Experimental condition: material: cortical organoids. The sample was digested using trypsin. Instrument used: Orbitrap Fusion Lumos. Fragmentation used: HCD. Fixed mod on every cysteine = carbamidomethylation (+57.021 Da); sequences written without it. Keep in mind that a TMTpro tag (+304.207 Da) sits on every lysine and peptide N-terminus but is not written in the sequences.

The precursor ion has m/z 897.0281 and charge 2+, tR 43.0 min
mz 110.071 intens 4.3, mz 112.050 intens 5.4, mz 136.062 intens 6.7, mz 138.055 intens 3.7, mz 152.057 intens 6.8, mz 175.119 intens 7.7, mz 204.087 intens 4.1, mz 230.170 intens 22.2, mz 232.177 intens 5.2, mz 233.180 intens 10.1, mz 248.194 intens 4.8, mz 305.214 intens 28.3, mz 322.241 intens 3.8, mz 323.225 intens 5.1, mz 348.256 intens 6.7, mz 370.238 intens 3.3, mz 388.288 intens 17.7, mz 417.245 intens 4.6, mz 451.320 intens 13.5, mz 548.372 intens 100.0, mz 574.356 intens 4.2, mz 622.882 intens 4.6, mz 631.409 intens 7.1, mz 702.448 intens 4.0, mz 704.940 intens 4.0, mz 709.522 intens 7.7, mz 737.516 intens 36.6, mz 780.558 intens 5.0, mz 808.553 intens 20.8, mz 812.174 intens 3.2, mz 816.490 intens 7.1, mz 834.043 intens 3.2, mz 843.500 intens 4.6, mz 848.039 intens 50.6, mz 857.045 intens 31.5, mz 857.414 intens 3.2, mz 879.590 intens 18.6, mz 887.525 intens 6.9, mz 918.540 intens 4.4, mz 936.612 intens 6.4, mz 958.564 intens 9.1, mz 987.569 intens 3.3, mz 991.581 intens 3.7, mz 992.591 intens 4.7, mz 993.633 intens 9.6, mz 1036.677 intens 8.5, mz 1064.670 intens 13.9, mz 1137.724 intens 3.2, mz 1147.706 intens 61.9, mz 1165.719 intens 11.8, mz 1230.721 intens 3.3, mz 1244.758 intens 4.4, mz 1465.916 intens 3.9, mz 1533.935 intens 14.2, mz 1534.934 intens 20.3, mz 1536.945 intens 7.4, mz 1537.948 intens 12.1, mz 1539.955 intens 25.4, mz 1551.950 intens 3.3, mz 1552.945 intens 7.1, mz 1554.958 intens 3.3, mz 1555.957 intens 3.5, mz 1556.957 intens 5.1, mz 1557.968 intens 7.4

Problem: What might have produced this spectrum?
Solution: KAAGGAT(+79.97)PK [0.99]

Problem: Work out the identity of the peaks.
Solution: y1 = 451.320, y2 = 548.372, b1 = 737.516, b2 = 808.553, b3 = 879.590, b4 = 936.612, b5 = 993.633, b6 = 1064.670, y3-H3PO4 = 631.409, y4-H3PO4 = 702.448, y6-H3PO4 = 816.490, y7-H3PO4 = 887.525, y8-H3PO4 = 958.564, b7-H3PO4 = 1147.706, b7-H3PO4++ = 574.356, b8-H3PO4 = 1244.758, b8-H3PO4++ = 622.882, a1 = 709.522, a2 = 780.558, a6 = 1036.677, precursor-H3PO4++ = 848.039, tag ion = 305.214

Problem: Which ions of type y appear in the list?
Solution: y1 and y2.

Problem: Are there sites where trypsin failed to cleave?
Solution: Missed sites: 1, after K1.

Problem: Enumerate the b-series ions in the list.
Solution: b1, b2, b3, b4, b5 and b6.

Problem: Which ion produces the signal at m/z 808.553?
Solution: At m/z 808.553 the ion is b2, which denotes the first 2 residues (KA), charge 1+.